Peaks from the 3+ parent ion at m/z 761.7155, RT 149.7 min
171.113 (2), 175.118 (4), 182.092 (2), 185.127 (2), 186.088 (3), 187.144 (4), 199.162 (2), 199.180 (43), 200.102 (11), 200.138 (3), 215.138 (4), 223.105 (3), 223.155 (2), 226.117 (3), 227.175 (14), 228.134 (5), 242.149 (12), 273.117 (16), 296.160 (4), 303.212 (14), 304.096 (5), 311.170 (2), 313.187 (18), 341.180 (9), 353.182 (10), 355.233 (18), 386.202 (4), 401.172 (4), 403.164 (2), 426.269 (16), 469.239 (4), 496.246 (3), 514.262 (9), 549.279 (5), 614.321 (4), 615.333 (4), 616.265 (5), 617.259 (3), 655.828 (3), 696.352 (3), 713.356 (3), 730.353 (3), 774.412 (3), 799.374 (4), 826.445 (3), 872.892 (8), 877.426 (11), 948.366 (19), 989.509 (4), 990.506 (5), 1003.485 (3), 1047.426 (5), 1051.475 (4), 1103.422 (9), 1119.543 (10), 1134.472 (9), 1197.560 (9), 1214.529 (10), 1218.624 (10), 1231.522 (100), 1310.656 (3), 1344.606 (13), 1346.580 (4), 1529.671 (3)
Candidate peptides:
* LIQALGASGQLPSVC[Methylthio]SYMDRK - 60%
* IIQALGASGQLPSVC[Methylthio]SYMDRK - 35%
Mass alone cannot separate the I and L versions.
Explained peaks (best match): 1231.522 -> y10, 199.180 -> a2, 948.366 -> y7, 355.233 -> b3, 313.187 -> int(IQA), 426.269 -> b4, 273.117 -> int(SGQ), 303.212 -> y2, 227.175 -> b2, 1344.606 -> y11, 242.149 -> int(IQ), 200.102 -> int(QA), 1134.472 -> y9, 872.892 -> y16++, 616.265 -> y10++, 549.279 -> y4, 799.374 -> y6, 386.202 -> int(SGQL), 1529.671 -> y13, 186.088 -> int(GQ), 171.113 -> int(LG), 185.127 -> int(AL)

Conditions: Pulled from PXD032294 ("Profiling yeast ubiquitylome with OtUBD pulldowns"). Taxon: Saccharomyces cerevisiae. Recorded for this sample: material: whole cell lysate, affinity pulldown eluate; medium: YPD; time: mid-exponential phase. Proteins were proteolysed with trypsin. For these measurements the instrument was Q Exactive.